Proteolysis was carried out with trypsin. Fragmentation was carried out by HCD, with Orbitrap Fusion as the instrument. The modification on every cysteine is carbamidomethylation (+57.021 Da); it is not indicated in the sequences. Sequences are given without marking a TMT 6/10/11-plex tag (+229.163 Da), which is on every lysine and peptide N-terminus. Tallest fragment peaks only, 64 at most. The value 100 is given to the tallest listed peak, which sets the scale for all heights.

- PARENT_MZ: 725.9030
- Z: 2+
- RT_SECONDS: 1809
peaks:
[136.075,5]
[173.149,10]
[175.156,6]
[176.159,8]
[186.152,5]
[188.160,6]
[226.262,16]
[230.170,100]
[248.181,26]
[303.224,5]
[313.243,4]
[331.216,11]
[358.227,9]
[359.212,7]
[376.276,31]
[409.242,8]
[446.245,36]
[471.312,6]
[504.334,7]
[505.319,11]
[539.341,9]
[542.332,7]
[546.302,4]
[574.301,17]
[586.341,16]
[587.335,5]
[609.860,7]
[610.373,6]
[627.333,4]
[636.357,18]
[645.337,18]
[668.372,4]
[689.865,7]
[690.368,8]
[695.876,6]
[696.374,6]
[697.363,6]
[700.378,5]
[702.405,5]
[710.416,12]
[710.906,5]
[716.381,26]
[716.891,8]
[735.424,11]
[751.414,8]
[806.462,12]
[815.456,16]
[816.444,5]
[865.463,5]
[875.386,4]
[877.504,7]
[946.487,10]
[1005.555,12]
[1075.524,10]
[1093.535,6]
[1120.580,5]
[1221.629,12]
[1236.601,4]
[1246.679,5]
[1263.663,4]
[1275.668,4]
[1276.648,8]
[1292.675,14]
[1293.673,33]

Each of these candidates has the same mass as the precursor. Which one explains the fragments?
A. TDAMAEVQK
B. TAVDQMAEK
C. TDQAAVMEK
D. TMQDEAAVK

Answer: C
The matched b and y ions number 7 for A, 6 for B, 16 for C and 4 for D.

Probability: 99%
Labelled peaks: [(230.17, "cleaved tag"), (303.22, "a(1)"), (331.22, "b(1)"), (359.21, "y(4)-H2O^2+"), (376.28, "y(1)"), (446.25, "b(2)"), (505.32, "y(2)"), (546.30, "a(3)"), (574.30, "b(3)"), (627.33, "b(4)-H2O"), (636.36, "y(3)"), (645.34, "b(4)"), (716.38, "b(5)"), (716.89, "p-H2O^2+"), (735.42, "y(4)"), (806.46, "y(5)"), (815.46, "b(6)"), (877.50, "y(6)"), (946.49, "b(7)"), (1005.56, "y(7)"), (1075.52, "b(8)"), (1120.58, "y(8)")]